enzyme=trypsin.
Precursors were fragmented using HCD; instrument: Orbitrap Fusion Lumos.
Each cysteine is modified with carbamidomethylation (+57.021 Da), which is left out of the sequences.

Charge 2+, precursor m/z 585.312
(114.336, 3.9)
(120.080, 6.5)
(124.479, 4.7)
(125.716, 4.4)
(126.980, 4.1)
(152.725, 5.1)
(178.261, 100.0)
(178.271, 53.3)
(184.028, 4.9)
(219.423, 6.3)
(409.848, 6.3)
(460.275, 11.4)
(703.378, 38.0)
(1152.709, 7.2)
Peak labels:
703.378  y(6)
460.275  y(4)
Match: [Gln->pyro-Glu]-QELLGWLAEK
Probability correct: 0.60